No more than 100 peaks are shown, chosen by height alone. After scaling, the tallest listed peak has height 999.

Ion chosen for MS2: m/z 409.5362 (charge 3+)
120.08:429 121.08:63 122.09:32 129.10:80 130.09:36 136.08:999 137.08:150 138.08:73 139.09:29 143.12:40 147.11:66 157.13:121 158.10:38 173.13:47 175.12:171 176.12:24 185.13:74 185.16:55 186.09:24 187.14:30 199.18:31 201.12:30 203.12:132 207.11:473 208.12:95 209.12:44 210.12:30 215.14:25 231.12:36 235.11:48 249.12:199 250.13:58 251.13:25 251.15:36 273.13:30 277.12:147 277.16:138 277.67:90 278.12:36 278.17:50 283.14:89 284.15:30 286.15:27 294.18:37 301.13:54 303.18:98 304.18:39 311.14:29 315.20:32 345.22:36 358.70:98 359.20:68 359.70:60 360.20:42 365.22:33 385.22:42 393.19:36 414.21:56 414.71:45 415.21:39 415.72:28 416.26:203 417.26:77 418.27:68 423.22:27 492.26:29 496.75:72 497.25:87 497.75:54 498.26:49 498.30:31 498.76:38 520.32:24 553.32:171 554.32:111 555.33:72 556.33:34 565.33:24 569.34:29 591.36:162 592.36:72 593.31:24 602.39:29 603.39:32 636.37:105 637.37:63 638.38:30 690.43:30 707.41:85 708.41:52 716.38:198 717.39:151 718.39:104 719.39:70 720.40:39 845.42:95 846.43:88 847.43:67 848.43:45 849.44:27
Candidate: AYFEYHLQR
Assignment confidence: high
Mods: none
Elemental formula: C58H79N15O15
Calculated monoisotopic mass: 1225.5880 Da
Error: -1.0 ppm
Measured neutral mass: 1225.587 Da
Order taken from the database: A1-Y2
Fragment matches: y1 +R = 175.12, y2 +Q = 303.18, y3 +L = 416.26, y4 +H = 553.32, y4^2+ = 277.16, y5 +Y = 716.38, y5^2+ = 358.70, y6 +E = 845.42, y6^2+ = 423.22, y7^2+ +F = 496.75, b2 +AY = 235.11, y2-17 = 286.15, y6-18^2+ = 414.21, a2 = 207.11, int FE-28 = 249.12, int HL = 251.15, int YH-28 = 273.13, int FE = 277.12, int YF-28 = 283.14, int YH = 301.13, int YF = 311.14, imm F = 120.08, imm Y = 136.08, imm F iso1 = 121.08, imm Y iso1 = 137.08, y1 iso1 = 176.12, a2 iso1 = 208.12, int FE-28 iso1 = 250.13, y4^2+ iso1 = 277.67, int FE iso1 = 278.12, y4^2+ iso2 = 278.17, int YF-28 iso1 = 284.15, y2 iso1 = 304.18, y5^2+ iso1 = 359.20, y5^2+ iso2 = 359.70, y5^2+ iso3 = 360.20, y6-18^2+ iso1 = 414.71, y6-18^2+ iso2 = 415.21, y6-18^2+ iso3 = 415.72, y3 iso1 = 417.26, y7^2+ iso1 = 497.25, y7^2+ iso2 = 497.75, y7^2+ iso3 = 498.26, y4 iso1 = 554.32, y4 iso2 = 555.33, y4 iso3 = 556.33, y5 iso1 = 717.39, y5 iso2 = 718.39, y5 iso3 = 719.39, y6 iso1 = 846.43, y6 iso2 = 847.43, y6 iso3 = 848.43

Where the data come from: Protease used: trypsin. Instrument and fragmentation method: Orbitrap Fusion, HCD.